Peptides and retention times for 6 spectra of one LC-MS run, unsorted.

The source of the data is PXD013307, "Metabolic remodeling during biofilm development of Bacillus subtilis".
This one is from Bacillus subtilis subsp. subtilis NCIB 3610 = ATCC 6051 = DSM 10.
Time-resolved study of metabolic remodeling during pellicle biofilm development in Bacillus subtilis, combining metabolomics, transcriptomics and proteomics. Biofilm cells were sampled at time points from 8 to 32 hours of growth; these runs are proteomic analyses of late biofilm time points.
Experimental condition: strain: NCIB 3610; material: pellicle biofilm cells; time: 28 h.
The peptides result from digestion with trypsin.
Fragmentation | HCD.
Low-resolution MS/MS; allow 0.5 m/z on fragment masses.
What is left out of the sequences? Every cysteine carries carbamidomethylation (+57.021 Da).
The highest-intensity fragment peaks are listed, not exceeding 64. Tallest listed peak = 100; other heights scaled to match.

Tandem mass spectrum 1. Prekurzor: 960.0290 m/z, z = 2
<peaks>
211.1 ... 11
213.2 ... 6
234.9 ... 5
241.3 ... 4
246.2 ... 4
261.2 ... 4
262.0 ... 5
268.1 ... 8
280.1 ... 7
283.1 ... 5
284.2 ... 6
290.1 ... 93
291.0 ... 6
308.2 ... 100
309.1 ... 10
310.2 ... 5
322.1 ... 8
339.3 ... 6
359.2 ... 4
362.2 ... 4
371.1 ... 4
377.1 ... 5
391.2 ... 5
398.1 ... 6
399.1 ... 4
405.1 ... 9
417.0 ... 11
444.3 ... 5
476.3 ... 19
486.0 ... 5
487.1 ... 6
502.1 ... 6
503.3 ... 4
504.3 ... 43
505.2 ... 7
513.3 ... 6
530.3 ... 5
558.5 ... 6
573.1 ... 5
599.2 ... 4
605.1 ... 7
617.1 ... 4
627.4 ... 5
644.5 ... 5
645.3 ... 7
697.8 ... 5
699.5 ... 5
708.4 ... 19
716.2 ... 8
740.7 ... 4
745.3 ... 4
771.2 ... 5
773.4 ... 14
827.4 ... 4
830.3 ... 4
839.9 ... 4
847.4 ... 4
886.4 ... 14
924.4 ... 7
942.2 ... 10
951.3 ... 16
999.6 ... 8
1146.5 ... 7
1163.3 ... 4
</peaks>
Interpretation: HGLPVPDGFIIQTNALAR (prob. 99%)
What each peak is: 246.2 = y2; 359.2 = y3; 645.3 = y6; 886.4 = y8; 999.6 = y9; 708.4 = y13^2; 308.2 = b3; 405.1 = b4; 504.3 = b5; 716.2 = b7; 290.1 = b3-H2O; 280.1 = a3; 377.1 = a4; 476.3 = a5; 773.4 = y7 or b8; 951.3 = precursor-H2O^2; 505.2 = b5 iso1
Retention time: 51.2 min

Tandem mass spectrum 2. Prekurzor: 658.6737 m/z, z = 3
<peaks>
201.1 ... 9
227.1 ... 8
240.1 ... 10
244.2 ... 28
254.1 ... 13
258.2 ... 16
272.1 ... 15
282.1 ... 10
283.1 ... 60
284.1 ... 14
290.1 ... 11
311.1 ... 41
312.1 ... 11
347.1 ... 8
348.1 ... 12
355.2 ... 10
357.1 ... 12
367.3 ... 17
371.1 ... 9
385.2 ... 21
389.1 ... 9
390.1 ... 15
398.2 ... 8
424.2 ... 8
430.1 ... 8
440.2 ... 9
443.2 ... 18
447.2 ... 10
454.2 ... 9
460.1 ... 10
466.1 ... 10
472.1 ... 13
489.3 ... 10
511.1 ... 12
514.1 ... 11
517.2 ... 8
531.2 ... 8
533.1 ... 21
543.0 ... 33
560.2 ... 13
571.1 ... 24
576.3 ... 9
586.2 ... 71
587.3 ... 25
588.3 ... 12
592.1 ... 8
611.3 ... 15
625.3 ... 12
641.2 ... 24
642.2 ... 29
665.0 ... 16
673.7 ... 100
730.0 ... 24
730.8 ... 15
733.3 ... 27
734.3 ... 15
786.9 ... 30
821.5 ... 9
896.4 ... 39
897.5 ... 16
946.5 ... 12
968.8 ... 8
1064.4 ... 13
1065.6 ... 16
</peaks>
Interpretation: YFLSVVSNPAYFPVNEK (prob. 99%)
What each peak is: 390.1 = y3; 489.3 = y4; 586.2 = y5; 733.3 = y6; 367.3 = y6^2; 896.4 = y7; 1064.4 = y9; 533.1 = y9^2; 311.1 = b2; 424.2 = b3; 511.1 = b4; 283.1 = a2; 587.3 = y5 iso1; 734.3 = y6 iso1; 897.5 = y7 iso1
Retention time: 54.0 min

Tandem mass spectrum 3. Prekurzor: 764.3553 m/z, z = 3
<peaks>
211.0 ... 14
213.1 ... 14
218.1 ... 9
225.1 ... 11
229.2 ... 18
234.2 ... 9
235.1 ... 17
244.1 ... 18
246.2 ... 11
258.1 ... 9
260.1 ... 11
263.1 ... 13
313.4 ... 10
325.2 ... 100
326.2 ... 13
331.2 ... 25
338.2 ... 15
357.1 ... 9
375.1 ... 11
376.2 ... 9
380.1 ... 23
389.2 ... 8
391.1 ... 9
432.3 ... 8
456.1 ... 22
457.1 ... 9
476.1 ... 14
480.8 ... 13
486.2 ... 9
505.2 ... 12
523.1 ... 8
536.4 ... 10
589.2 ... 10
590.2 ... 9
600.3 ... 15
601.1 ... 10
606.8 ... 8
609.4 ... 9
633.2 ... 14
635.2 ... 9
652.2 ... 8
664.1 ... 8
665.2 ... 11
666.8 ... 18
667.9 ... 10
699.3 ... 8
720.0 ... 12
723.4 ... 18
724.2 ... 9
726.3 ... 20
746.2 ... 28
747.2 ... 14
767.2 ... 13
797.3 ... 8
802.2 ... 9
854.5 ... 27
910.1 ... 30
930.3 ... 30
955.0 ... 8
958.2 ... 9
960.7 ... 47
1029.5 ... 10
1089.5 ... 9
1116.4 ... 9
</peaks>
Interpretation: [Gln->pyro-Glu]-QVNMQDFLDQEPHHLSGGQK (prob. 99%)
What each peak is: 389.2 = y4; 476.1 = y5; 589.2 = y6; 726.3 = y7; 960.7 = y9; 1089.5 = y10; 609.4 = y11^2; 723.4 = y13^2; 854.5 = y15^2; 211.0 = b2; 325.2 = b3; 456.1 = b4; 699.3 = b6; 258.1 = y2-NH3; 457.1 = b4 iso1
Retention time: 43.6 min

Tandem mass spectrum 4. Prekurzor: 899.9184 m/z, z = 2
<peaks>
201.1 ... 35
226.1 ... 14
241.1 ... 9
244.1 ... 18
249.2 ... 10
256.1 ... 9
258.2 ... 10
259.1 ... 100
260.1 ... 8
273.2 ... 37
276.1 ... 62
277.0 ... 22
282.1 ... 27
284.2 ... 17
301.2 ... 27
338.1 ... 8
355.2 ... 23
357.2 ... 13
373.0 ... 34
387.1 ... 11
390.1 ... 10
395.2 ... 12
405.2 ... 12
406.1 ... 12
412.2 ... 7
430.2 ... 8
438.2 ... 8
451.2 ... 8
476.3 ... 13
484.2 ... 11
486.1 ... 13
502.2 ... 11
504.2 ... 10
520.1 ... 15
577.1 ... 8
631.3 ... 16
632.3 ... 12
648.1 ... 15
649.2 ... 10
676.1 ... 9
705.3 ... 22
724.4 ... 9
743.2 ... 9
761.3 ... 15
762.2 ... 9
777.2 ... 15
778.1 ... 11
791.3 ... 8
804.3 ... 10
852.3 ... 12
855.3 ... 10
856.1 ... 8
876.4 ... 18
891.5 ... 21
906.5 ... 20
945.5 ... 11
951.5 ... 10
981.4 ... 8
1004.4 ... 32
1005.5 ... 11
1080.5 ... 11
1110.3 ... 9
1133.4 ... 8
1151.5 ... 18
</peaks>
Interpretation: VTVGFKEDQFEENWA (prob. 99%)
What each peak is: 276.1 = y2; 390.1 = y3; 648.1 = y5; 201.1 = b2; 357.2 = b4; 504.2 = b5; 761.3 = b7; 876.4 = b8; 1004.4 = b9; 1151.5 = b10; 373.0 = y3-NH3; 502.2 = y4-NH3; 777.2 = y6-H2O; 282.1 = b3-H2O; 486.1 = b5-H2O; 1133.4 = b10-H2O; 476.3 = a5; 762.2 = b7 iso1; 1005.5 = b9 iso1
Retention time: 45.4 min

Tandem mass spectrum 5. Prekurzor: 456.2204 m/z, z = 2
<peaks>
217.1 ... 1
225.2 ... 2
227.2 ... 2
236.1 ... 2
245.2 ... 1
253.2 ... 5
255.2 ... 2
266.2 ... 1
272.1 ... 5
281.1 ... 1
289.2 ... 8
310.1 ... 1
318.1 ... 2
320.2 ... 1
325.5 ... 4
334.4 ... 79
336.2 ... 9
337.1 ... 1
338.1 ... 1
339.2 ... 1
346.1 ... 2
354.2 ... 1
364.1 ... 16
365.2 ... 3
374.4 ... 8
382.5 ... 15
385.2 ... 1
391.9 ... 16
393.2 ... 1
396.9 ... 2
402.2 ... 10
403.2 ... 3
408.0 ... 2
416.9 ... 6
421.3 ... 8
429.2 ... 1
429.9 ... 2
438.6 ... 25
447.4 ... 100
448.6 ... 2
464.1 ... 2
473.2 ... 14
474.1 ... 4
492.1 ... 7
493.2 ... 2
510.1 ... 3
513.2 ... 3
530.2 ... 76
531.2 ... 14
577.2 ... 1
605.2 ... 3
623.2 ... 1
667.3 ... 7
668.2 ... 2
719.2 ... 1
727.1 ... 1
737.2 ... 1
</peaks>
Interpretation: EDHGAINR (prob. 99%)
What each peak is: 289.2 = y2; 402.2 = y3; 473.2 = y4; 530.2 = y5; 667.3 = y6; 334.4 = y6^2; 391.9 = y7^2; 510.1 = b5; 272.1 = y2-NH3; 513.2 = y5-NH3; 227.2 = b2-H2O; 364.1 = b3-H2O; 492.1 = b5-H2O; 605.2 = b6-H2O; 447.4 = precursor-H2O^2; 365.2 = b3-H2O iso1; 403.2 = y3 iso1; 474.1 = y4 iso1; 493.2 = b5-H2O iso1; 531.2 = y5 iso1; 668.2 = y6 iso1
Retention time: 14.9 min

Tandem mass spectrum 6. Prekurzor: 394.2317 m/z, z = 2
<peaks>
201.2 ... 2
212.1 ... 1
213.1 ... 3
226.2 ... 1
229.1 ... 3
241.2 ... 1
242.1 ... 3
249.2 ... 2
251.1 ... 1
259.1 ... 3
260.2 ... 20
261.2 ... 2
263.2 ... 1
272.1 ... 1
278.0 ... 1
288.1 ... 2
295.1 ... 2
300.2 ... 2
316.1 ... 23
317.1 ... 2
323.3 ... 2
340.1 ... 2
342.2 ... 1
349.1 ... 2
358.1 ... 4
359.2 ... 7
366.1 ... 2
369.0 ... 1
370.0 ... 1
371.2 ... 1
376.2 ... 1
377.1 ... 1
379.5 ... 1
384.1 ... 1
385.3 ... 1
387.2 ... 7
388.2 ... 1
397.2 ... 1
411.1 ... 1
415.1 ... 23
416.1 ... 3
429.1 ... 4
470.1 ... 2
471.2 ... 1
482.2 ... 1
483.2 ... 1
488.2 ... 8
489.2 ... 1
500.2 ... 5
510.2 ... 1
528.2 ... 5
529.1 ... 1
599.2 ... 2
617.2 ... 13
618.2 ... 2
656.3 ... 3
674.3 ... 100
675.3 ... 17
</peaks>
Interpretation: IGEEVIK (prob. 99%)
What each peak is: 260.2 = y2; 359.2 = y3; 488.2 = y4; 617.2 = y5; 674.3 = y6; 429.1 = b4; 528.2 = b5; 242.1 = y2-H2O; 599.2 = y5-H2O; 656.3 = y6-H2O; 500.2 = a5; 489.2 = y4 iso1; 529.1 = b5 iso1; 618.2 = y5 iso1; 675.3 = y6 iso1
Retention time: 25.0 min